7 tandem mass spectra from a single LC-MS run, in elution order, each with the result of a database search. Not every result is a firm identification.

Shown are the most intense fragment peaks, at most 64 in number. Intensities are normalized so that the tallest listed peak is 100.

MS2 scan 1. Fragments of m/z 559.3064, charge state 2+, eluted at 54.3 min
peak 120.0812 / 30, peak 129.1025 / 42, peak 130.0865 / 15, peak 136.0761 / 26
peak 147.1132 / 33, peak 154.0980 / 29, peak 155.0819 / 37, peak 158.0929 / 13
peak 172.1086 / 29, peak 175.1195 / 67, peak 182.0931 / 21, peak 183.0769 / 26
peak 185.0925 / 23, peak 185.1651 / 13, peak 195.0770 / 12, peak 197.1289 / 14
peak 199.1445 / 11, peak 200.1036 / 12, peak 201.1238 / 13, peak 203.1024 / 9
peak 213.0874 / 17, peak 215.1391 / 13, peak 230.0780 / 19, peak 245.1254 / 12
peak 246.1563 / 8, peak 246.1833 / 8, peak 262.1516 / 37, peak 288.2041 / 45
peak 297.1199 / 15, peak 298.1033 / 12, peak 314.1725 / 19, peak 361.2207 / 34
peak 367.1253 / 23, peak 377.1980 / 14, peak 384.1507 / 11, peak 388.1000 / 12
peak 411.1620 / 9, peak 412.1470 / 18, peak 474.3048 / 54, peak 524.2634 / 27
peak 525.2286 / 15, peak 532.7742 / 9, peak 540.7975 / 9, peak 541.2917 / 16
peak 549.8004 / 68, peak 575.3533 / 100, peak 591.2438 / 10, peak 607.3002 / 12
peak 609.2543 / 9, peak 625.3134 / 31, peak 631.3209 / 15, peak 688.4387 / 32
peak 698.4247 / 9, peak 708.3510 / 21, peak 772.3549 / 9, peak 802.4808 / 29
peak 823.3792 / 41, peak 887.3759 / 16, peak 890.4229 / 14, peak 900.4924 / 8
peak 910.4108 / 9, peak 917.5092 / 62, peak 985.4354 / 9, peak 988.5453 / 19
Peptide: QADNLTLVSR isolated at M+1 (0.99)
Backbone bonds with an ion: 9 of 9
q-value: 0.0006
Protein: Ornithine aminotransferase (101738901, A0A8R2ASW3)
Peak assignments: 158.0929 [y1-NH3], 172.1086 [a2], 175.1195 [y1], 182.0931 [b2-H2O], 183.0769 [b2-NH3], 197.1289 [int(LT-H2O)], 200.1036 [b2], 215.1391 [int(LT)], 230.0780 [int(DN)], 245.1254 [y2-NH3], 262.1516 [y2], 297.1199 [b3-H2O], 298.1033 [b3-NH3], 361.2207 [y3], 411.1620 [b4-H2O], 412.1470 [b4-NH3], 474.3048 [y4], 525.2286 [b5-NH3], 549.8004 [parent-H2O++], 575.3533 [y5], 688.4387 [y6], 802.4808 [y7], 917.5092 [y8], 988.5453 [y9]

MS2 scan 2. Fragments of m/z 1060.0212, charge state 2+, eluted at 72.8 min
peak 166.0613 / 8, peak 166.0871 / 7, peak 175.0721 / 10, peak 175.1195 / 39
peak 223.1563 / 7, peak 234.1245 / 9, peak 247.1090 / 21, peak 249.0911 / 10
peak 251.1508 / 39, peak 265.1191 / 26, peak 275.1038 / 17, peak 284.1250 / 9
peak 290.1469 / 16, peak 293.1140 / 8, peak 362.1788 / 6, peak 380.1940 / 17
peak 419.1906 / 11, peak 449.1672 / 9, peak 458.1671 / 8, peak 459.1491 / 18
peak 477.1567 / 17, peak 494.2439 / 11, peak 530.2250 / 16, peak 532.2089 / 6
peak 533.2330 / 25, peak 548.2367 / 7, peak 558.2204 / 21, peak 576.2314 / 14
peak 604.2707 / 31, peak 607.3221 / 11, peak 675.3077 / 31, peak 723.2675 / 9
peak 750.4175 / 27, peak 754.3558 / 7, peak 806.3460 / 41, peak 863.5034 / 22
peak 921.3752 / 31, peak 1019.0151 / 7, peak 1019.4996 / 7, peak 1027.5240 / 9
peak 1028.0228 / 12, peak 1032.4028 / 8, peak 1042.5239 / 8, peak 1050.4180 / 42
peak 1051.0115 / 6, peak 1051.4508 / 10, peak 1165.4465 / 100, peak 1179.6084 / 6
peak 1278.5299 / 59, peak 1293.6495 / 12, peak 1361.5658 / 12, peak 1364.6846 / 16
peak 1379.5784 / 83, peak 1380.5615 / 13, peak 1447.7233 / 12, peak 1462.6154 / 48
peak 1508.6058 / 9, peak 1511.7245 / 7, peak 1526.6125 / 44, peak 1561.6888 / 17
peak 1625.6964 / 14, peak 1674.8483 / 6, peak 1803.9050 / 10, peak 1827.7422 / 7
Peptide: LHENLM[+15.9949]ANNSDLPTYLTR isolated at M+1 (0.99)
Backbone bonds with an ion: 9 of 17
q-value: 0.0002
Protein: V-type proton ATPase subunit C (692828, Q2F673)
Peak assignments: 175.1195 [y1], 223.1563 [a2], 251.1508 [b2], 380.1940 [b3], 607.3221 [b5], 750.4175 [y6], 754.3558 [b6], 863.5034 [y7], 1027.5240 [parent-CH4SO++], 1028.0228 [parent-CH4SO++ isotope], 1051.0115 [parent-NH3++], 1179.6084 [y10], 1293.6495 [y11], 1364.6846 [y12], 1447.7233 [y13-CH4SO], 1511.7245 [y13], 1674.8483 [y15-CH4SO], 1803.9050 [y16-CH4SO]

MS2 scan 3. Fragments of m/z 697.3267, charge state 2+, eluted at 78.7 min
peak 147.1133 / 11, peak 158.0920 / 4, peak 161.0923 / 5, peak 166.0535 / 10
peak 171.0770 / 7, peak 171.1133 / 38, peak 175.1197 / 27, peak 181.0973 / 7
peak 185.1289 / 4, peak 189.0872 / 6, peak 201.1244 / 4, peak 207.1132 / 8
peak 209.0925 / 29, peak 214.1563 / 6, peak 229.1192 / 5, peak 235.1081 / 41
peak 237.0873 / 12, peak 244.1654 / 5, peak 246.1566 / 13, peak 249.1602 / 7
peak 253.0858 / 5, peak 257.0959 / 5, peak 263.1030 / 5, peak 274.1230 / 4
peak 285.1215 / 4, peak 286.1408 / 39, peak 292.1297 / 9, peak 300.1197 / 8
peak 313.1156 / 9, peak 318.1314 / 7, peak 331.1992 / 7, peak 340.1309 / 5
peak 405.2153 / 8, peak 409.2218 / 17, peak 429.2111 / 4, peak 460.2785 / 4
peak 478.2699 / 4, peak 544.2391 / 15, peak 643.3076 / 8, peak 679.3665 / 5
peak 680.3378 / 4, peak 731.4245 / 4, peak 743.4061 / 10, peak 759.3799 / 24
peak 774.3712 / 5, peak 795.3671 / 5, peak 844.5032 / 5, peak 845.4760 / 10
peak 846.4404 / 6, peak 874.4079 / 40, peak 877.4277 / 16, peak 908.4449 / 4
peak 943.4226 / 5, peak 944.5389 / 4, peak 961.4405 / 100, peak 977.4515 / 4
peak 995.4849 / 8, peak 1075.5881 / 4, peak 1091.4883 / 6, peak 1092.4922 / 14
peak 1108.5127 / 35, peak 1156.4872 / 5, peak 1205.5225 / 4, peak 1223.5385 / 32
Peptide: GLDFSDN[-17.0265]GPVYAR (0.70)
Peak assignments: 158.0920 [y1-NH3], 171.1133 [b2], 175.1197 [y1], 201.1244 [int(LD-CO)], 207.1132 [int(FS-CO)], 229.1192 [int(LD)], 235.1081 [int(FS)], 246.1566 [y2], 263.1030 [int(DF)], 286.1408 [b3], 409.2218 [y3], 759.3799 [y7], 874.4079 [y8], 943.4226 [y9-H2O], 961.4405 [y9], 1091.4883 [y10-NH3], 1108.5127 [y10], 1205.5225 [y11-H2O], 1223.5385 [y11]

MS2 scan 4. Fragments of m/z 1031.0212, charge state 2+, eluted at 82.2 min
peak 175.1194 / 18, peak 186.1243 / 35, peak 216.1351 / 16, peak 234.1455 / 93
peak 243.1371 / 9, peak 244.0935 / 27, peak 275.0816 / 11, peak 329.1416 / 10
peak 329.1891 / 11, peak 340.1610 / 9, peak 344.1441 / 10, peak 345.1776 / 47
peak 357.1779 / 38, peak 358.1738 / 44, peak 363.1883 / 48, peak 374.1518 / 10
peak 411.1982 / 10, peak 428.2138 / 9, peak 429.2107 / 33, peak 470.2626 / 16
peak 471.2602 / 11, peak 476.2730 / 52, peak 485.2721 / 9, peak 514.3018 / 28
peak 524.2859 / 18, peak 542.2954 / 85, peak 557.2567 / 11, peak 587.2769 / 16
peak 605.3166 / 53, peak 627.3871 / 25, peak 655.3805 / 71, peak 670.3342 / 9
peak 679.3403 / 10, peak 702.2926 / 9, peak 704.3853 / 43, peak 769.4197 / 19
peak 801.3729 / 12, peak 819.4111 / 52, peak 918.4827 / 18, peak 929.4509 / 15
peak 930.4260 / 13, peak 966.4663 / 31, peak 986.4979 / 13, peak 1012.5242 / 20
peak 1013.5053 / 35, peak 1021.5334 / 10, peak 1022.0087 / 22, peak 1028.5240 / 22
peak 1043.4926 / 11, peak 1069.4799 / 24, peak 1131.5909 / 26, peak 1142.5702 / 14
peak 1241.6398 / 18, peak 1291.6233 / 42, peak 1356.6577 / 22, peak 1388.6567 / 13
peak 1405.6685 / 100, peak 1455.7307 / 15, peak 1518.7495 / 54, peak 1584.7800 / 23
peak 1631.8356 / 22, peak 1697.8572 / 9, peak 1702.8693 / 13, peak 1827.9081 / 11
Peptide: GKGDALINC[+57.0215]VNVDVEIESK isolated at M+1 (0.99)
Backbone bonds with an ion: 15 of 18
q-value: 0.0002
Protein: Juvenile hormone binding protein (brP2095, Q402D4)
Peak assignments: 186.1243 [b2], 216.1351 [y2-H2O], 234.1455 [y2], 243.1371 [int(EI)], 244.0935 [int(GDA)], 275.0816 [int(NC[+57.0215])], 340.1610 [b4-H2O], 344.1441 [int(DVE)], 345.1776 [y3-H2O], 357.1779 [int(GDAL)], 358.1738 [b4], 363.1883 [y3], 374.1518 [int(NC[+57.0215]V)], 411.1982 [b5-H2O], 428.2138 [int(VNVD)], 429.2107 [b5], 476.2730 [y4], 514.3018 [a6], 524.2859 [b6-H2O], 542.2954 [b6], 605.3166 [y5], 627.3871 [a7], 655.3805 [b7], 704.3853 [y6], 769.4197 [b8], 819.4111 [y7], 918.4827 [y8], 929.4509 [b9], 1022.0087 [parent-NH3++], 1028.5240 [b10], 1131.5909 [y10], 1142.5702 [b11], 1241.6398 [b12], 1291.6233 [y11], 1356.6577 [b13], 1405.6685 [y12], 1455.7307 [b14], 1518.7495 [y13], 1584.7800 [b15], 1631.8356 [y14], 1697.8572 [b16], 1702.8693 [y15]

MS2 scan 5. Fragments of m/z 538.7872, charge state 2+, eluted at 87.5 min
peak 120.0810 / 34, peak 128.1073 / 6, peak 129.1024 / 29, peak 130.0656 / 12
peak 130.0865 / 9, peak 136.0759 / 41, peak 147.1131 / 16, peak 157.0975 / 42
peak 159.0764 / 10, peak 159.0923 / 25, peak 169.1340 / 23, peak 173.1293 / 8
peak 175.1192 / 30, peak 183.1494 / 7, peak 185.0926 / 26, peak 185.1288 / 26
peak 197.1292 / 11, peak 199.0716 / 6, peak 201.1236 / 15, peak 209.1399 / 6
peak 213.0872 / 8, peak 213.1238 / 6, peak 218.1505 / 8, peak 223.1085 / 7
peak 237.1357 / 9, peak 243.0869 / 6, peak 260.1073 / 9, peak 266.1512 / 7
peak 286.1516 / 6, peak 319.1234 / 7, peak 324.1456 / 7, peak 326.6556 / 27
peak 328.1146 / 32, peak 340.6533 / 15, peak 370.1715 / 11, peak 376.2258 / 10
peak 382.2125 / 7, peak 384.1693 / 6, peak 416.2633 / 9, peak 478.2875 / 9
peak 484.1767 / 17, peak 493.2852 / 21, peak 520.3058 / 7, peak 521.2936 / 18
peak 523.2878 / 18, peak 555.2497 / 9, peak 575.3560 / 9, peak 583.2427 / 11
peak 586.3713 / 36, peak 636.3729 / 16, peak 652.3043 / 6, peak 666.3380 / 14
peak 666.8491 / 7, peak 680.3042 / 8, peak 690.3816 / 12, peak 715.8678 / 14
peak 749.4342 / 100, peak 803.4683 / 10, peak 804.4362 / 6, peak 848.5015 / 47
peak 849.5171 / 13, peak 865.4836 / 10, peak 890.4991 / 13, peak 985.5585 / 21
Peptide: [+26.0157]-EGDLLFSAAK (0.75)
Peak assignments: 120.0810 [Imm-F], 129.1024 [y1-H2O], 130.0865 [y1-NH3], 147.1131 [y1], 185.0926 [a2], 201.1236 [y2-NH3], 213.0872 [b2], 218.1505 [y2], 328.1146 [b3], 523.2878 [y5], 636.3729 [y6]

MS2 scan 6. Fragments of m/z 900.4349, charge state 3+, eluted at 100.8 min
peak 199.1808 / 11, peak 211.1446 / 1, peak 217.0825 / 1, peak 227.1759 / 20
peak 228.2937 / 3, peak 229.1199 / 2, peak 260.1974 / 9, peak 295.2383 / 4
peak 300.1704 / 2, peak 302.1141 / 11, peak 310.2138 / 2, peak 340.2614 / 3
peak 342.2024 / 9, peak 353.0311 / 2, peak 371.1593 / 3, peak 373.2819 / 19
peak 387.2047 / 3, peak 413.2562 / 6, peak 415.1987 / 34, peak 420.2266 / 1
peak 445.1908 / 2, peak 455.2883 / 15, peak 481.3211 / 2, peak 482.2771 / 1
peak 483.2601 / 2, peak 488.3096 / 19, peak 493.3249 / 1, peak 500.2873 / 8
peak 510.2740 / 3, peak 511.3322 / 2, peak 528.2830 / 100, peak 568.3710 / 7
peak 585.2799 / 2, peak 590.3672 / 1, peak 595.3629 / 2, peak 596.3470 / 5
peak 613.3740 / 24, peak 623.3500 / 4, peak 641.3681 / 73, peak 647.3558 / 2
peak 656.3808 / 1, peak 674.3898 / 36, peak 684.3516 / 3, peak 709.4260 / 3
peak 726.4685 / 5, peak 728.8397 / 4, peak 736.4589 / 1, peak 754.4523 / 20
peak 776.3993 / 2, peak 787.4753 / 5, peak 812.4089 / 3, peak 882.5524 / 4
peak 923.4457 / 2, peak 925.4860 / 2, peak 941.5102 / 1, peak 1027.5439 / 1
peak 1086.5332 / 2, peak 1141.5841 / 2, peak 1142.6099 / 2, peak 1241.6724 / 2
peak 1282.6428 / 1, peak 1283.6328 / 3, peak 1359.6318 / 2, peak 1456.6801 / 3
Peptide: TAQHFVQLTDTPGTDYFENLC[+57.0215]LK isolated at M+1 (0.90)
Backbone bonds with an ion: 11 of 22
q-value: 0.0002
Protein: Cuticlin-1 (A0A8R1WID7)
Peak assignments: 260.1974 [y2], 420.2266 [y3], 585.2799 [b5], 647.3558 [y5], 684.3516 [b6], 728.8397 [y12++], 776.3993 [y6], 812.4089 [b7], 925.4860 [b8], 1086.5332 [y8], 1359.6318 [y11], 1456.6801 [y12]

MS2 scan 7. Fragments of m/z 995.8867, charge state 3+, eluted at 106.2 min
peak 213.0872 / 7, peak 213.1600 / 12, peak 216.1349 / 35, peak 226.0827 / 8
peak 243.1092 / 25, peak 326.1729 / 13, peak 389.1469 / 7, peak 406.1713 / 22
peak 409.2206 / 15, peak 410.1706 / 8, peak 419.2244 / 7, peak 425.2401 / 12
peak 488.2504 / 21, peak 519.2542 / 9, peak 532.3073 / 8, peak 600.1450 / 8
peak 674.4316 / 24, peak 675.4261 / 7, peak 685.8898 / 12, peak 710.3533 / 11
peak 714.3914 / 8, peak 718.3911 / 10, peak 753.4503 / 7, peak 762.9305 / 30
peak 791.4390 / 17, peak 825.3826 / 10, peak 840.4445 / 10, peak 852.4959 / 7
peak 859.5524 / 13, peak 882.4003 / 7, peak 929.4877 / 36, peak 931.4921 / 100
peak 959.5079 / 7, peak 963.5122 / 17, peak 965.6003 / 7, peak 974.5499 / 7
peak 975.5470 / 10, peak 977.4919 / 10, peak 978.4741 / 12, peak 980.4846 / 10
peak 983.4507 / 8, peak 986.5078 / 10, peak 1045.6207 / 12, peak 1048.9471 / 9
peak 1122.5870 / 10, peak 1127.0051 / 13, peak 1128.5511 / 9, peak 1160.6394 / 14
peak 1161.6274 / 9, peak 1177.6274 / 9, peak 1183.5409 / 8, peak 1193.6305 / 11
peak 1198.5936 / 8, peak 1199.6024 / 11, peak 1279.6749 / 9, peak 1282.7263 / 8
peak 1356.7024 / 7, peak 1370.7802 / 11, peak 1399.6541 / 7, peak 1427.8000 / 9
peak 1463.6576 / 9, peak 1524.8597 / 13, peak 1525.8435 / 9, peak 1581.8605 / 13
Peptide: VISKPLDVITSSYGPGPLDADGKPLFGIK isolated at M+1 (0.90)
Backbone bonds with an ion: 12 of 28
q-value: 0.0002
Peak assignments: 213.1600 [b2], 326.1729 [int(PLD)], 425.2401 [int(PLDV)], 674.4316 [y6], 685.8898 [y13++], 714.3914 [y14++], 753.4503 [b7], 762.9305 [y15++], 791.4390 [y16++], 859.5524 [y8], 965.6003 [b9], 974.5499 [y9], 975.5470 [y9 isotope], 1045.6207 [y10], 1160.6394 [y11], 1370.7802 [y13], 1427.8000 [y14], 1524.8597 [y15], 1581.8605 [y16]

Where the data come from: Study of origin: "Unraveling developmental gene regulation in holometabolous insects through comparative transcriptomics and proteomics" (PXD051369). The sample was obtained from Bombyx mori. Experimental condition: material: whole animal; time: pupa, day 3 post-pupation; stage: pupa. Proteolysis was carried out with trypsin. Acquisition: HCD on Orbitrap Exploris 480.